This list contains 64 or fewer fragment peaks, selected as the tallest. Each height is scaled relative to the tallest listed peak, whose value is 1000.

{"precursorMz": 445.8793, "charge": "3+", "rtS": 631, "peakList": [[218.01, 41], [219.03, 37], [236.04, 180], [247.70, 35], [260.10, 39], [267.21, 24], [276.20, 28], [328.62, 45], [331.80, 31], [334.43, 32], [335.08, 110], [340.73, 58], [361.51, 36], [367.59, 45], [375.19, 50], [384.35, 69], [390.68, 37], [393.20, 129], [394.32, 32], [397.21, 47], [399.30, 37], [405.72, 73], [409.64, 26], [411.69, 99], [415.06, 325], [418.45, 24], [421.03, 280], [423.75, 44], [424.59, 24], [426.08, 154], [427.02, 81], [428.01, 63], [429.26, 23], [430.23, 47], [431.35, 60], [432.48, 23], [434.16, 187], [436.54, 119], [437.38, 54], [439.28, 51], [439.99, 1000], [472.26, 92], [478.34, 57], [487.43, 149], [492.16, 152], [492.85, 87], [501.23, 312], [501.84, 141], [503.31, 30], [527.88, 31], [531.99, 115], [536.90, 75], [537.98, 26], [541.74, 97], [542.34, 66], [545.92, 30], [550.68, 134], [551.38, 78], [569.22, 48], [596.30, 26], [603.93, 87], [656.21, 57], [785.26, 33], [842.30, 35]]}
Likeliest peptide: RVHTGESPHVC[Carbamidomethyl]G
Estimated confidence: 99%
Competing matches: nothing close
Modified residues: carbamidomethylation on C11; Calculated monoisotopic mass: 1334.6150 Da; Precursor error: +0.8 ppm; Intensity explained: 45%; Bonds covered: 6 of 11; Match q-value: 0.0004; Precursor neutral mass: 1334.616 Da; Termini: one end was not made by the enzyme; Residues whose order the peaks leave open: R1-T4, P8-H9, C11-G12
Peak labels:
- y2-H2O, 218.01
- y2, 236.04
- y6^2, 328.62
- y3, 335.08
- b6^2, 340.73
- b3 or y7^2, 393.20
- precursor-H2O^3, 439.99
- y4 or y9^2, 472.26
- b9-H2O^2, 492.16
- b9^2, 501.23
- y10-H2O^2, 531.99
- b10-H2O^2, 541.74
- b10^2, 550.68
- y5, 569.22
- y6, 656.21
- y7, 785.26
- y8, 842.30

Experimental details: Conditions of this sample: run type: standard; material: synthetic tryptic peptide pool. Fragment spectra were generated by CID and measured on Orbitrap Fusion ETD. Low-resolution MS/MS; allow 0.5 m/z on fragment masses. These are synthetic peptides, not a digest.